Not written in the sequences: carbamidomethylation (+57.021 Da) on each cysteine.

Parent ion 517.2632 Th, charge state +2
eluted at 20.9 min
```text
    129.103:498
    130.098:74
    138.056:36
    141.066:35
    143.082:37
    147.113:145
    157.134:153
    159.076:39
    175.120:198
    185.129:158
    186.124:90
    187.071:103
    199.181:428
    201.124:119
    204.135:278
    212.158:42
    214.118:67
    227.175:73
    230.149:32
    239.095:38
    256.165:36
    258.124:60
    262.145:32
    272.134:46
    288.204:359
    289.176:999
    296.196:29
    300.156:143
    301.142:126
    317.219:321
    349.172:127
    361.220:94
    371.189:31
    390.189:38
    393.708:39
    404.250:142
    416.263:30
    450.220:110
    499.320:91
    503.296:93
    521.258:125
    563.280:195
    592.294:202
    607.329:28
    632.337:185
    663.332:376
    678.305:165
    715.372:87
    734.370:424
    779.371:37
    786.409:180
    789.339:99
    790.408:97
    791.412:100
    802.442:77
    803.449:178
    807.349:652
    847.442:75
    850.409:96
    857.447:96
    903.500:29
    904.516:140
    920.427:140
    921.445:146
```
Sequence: ADIAAAATSDK
P(correct): 0.99
Modifications: none; Intensity explained: 25%; Bond coverage: 8 of 10; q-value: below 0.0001; From protein: Excinuclease ABC subunit A (BruAb1_0841, Q57DS6); Protein positions: 74-84; Precursor neutral mass: 1032.512 Da; Order taken from the database: A1-D2, S9-D10
Ions assigned: 129.103 -> y1-H2O; 147.113 -> y1; 159.076 -> a2; 187.071 -> b2; 214.118 -> internal AAA; 256.165 -> internal IAA; 300.156 -> b3; 349.172 -> y3; 371.189 -> b4; 450.220 -> y4; 521.258 -> y5; 592.294 -> y6; 663.332 -> y7; 734.370 -> y8

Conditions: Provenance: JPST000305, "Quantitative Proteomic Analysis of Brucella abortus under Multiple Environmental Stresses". Species of origin: Brucella abortus. The digestion used trypsin. Spectra from Q Exactive.